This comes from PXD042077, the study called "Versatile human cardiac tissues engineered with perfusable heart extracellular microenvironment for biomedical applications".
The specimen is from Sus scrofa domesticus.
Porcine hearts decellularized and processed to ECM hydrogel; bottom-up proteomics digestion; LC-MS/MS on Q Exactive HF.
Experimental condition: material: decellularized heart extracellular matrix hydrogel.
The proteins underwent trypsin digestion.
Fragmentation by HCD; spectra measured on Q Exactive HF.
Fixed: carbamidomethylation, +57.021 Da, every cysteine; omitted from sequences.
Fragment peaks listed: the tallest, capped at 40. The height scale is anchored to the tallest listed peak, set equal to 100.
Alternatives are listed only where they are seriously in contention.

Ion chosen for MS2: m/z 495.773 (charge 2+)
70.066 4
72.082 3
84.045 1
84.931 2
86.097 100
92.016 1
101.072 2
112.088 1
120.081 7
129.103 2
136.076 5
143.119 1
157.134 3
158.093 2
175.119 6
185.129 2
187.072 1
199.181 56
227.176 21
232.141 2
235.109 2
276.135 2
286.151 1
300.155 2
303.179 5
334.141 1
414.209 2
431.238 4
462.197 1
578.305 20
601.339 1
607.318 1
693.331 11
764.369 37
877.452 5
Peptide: LLADFQAGR (confidence 0.99)
Mods: none | Chemical formula: C44H71N13O13 | Bonds covered: 8 of 8 | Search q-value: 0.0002
Fragment annotation: 175.119 (y1 +R) | 232.141 (y2 +G) | 303.179 (y3 +A) | 431.238 (y4 +Q) | 578.305 (y5 +F) | 693.331 (y6 +D) | 764.369 (y7 +A) | 877.452 (y8 +L) | 227.176 (b2 +LL) | 158.093 (y1-17) | 286.151 (y3-17) | 414.209 (y4-17) | 199.181 (a2) | 157.134 (int LA-28) | 185.129 (int LA) | 187.072 (int AD) | 276.135 (int FQ) | 300.155 (int LAD) | 334.141 (int ADF) | 462.197 (int ADFQ) | 84.045 (immonium Q-17) | 86.097 (immonium L/I) | 101.072 (immonium Q) | 112.088 (immonium R-17) | 120.081 (immonium F)